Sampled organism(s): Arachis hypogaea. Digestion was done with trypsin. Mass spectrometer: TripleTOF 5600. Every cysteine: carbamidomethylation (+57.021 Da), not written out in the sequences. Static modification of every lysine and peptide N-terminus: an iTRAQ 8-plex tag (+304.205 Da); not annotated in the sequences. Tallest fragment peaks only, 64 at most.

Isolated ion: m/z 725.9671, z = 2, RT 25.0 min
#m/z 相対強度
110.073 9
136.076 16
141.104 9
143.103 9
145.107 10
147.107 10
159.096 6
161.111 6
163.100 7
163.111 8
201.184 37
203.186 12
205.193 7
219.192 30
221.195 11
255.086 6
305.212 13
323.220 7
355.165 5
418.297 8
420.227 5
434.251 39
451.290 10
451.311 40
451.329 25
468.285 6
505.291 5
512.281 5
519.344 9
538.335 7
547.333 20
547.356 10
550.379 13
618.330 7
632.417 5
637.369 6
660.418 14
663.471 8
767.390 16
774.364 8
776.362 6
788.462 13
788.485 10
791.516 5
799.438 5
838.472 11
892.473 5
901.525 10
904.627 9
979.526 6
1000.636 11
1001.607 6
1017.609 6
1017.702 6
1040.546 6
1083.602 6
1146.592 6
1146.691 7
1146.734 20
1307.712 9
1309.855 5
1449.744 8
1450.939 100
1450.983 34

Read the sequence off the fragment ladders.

Precursor m/z 725.9671 at 2+ works out to 1449.920 Da neutral mass.

From the C-terminus, the y series, with water plus one proton (19.018) as its origin:
y1 451.311: +432.293 = K(+304.21)
y2 550.379: +99.068 = V
y3 663.471: +113.092 = L/I
y4 791.516: +128.045 = Q
y6 1017.702: +226.186 = maybe L/I + L/I
Delta mass, final y ion to intact peptide (MH+): 433.22 = E with the terminal +304.21

Stepping through the b ions from the N-terminus, beginning from a proton (1.007):
b1 434.251: +433.244 = E with the terminal +304.21
b2 547.333: +113.082 = L/I
b3 660.418: +113.085 = L/I
b4 788.485: +128.067 = Q
b6 1000.636: +212.151 = possibly L/I + V
The last b ion falls 432.28 short of MH+ minus water, which corresponds to K(+304.21)

The matching peptide is EILQIVK; 1449.938 Da is its calculated mass. Note that the steps do not separate L from I.

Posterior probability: 99%
Assignments: y1 (451.311); y2 (550.379); y3 (663.471); y4 (791.516); y5 (904.627); y6 (1017.702); b1 (434.251); b2 (547.333); b3 (660.418); b4 (788.485); b6 (1000.636); a2 (519.344); a3 (632.417); precursor (1450.939); intact tag (305.212)